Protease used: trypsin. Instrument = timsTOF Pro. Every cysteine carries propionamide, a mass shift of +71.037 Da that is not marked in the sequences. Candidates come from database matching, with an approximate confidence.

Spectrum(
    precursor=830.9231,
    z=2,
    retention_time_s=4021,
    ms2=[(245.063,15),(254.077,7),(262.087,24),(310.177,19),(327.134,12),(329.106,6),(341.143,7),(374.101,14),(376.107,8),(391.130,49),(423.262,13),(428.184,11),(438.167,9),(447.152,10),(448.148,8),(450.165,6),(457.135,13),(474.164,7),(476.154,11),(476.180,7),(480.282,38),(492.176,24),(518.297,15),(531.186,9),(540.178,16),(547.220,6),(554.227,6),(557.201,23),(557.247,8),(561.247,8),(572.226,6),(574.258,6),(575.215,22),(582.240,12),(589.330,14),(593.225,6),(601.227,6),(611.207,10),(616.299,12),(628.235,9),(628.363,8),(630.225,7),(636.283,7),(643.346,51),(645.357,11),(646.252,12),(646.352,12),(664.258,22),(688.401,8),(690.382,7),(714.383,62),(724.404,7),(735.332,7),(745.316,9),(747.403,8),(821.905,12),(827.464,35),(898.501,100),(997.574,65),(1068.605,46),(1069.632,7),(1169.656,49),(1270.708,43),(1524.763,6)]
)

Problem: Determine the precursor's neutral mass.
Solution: The value is 1659.832 Da, the product of (m/z − 1.00728) and 2.

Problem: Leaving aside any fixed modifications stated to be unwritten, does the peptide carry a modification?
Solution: Yes, the peptide has oxidation on M1.

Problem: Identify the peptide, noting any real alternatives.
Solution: M[+15.9949]NETTAVALAYGIYK
Chance of being right: 99%

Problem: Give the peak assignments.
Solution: 310.177: y2; 423.262: y3; 480.282: y4; 643.346: y5; 714.383: y6; 827.464: y7; 898.501: y8; 997.574: y9; 1068.605: y10; 1169.656: y11; 1270.708: y12; 262.087: b2; 391.130: b3; 492.176: b4; 593.225: b5; 664.258: b6; 245.063: b2-NH3; 374.101: b3-NH3; 474.164: b4-H2O; 575.215: b5-H2O; 646.252: b6-H2O; 745.316: b7-H2O; 821.905: parent-H2O 2+

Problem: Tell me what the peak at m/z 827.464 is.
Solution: What appears at m/z 827.464 is y7, namely the last 7 residues (LAYGIYK), charge 1+.